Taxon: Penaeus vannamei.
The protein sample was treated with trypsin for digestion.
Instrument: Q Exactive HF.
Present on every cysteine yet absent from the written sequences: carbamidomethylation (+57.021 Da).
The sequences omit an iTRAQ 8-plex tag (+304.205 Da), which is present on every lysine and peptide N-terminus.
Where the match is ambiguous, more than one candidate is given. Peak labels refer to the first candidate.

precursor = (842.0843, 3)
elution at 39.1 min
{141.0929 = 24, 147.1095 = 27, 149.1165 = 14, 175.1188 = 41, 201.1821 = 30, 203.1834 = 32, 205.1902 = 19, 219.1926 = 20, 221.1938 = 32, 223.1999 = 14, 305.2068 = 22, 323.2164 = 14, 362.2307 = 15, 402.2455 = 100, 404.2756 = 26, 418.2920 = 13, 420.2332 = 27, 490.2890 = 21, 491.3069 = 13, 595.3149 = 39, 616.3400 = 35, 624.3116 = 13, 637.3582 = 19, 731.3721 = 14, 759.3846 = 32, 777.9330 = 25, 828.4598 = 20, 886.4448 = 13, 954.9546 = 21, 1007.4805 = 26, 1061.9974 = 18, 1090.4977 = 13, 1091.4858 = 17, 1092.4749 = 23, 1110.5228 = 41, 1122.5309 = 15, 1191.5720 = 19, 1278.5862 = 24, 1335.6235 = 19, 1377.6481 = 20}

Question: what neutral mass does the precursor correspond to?
First m/z − 1.00728, then × 3: 2523.231 Da.

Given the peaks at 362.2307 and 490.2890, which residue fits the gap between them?
Here the gap is 128.0583, a match for glutamine (Q) with its residue mass of 128.0586.

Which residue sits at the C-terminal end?
Arginine, symbol R.

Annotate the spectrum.
y1 (175.1188); b1 (362.2307); y4 (402.2455); b2 (490.2890); b8^2+ (595.3149); y6 (616.3400); b3 (637.3582); y7 (731.3721); b11^2+ (759.3846); b14^2+ (954.9546); y9 (1007.4805); b16^2+ (1061.9974); b17^2+ (1090.4977); y12 (1335.6235)

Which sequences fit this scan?
#1 GQFPSRPDNVDFEDVDGVAR	99%